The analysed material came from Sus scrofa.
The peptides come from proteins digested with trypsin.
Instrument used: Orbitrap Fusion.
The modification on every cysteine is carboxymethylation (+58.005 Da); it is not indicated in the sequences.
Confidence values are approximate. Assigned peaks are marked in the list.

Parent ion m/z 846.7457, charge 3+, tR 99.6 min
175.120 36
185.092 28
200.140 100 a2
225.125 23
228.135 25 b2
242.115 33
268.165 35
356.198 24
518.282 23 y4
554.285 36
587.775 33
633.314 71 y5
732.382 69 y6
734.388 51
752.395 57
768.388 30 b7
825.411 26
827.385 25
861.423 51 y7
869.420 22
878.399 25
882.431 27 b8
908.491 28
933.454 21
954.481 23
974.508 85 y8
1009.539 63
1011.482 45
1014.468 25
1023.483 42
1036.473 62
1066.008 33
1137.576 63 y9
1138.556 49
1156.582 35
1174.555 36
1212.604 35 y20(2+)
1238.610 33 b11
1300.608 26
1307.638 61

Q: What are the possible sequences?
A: NIPTVNENLENYYLEVN[+0.9840]ELEK
ID confidence: firm, 98%

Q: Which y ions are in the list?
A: y4, y5, y6, y7, y8, y9 and y20.

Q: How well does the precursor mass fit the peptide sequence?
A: The m/z should be 846.7464 in theory, so the error is -0.8 ppm.